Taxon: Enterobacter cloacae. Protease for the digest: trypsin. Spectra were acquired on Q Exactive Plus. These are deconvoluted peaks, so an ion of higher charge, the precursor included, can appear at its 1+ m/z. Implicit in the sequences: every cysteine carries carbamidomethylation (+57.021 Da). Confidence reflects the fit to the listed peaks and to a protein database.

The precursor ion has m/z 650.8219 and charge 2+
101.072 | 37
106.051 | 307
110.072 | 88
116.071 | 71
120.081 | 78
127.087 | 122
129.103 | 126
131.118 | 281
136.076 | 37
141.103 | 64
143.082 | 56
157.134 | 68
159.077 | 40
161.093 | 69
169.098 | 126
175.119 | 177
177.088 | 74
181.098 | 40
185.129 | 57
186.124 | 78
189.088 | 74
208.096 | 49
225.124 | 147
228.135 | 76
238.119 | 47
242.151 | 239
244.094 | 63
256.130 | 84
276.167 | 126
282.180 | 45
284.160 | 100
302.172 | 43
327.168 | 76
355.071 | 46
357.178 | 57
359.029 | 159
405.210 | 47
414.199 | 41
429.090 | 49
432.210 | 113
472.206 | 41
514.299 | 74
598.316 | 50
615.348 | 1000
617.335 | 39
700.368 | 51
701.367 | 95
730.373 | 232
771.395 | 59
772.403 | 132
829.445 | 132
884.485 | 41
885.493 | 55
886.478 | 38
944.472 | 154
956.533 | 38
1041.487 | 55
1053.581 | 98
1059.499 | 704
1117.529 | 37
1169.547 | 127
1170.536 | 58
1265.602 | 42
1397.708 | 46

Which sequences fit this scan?
LQN[Deamidated]DVDPIETR (confidence 0.99)

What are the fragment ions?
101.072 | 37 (imm Q)
106.051 | 307 (?)
110.072 | 88 (?)
116.071 | 71 (?)
120.081 | 78 (?)
127.087 | 122 (?)
129.103 | 126 (?)
131.118 | 281 (?)
136.076 | 37 (?)
141.103 | 64 (?)
143.082 | 56 (?)
157.134 | 68 (?)
159.077 | 40 (?)
161.093 | 69 (?)
169.098 | 126 (?)
175.119 | 177 (y(1))
177.088 | 74 (?)
181.098 | 40 (?)
185.129 | 57 (?)
186.124 | 78 (?)
189.088 | 74 (?)
208.096 | 49 (?)
225.124 | 147 (b(2)-NH3)
228.135 | 76 (?)
238.119 | 47 (?)
242.151 | 239 (b(2))
244.094 | 63 (int QN[Deamidated])
256.130 | 84 (?)
276.167 | 126 (y(2))
282.180 | 45 (?)
284.160 | 100 (?)
302.172 | 43 (?)
327.168 | 76 (?)
355.071 | 46 (?)
357.178 | 57 (b(3))
359.029 | 159 (?)
405.210 | 47 (y(3))
414.199 | 41 (?)
429.090 | 49 (?)
432.210 | 113 (?)
472.206 | 41 (b(4))
514.299 | 74 (?)
598.316 | 50 (y(5)-NH3)
615.348 | 1000 (y(5))
617.335 | 39 (?)
700.368 | 51 (?)
701.367 | 95 (?)
730.373 | 232 (y(6))
771.395 | 59 (?)
772.403 | 132 (?)
829.445 | 132 (y(7))
884.485 | 41 (?)
885.493 | 55 (?)
886.478 | 38 (?)
944.472 | 154 (y(8))
956.533 | 38 (?)
1041.487 | 55 (y(9)-H2O)
1053.581 | 98 (?)
1059.499 | 704 (y(9))
1117.529 | 37 (?)
1169.547 | 127 (y(10)-H2O)
1170.536 | 58 (y(10)-NH3)
1265.602 | 42 (?)
1397.708 | 46 (?)

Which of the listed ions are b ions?
b2, b3 and b4.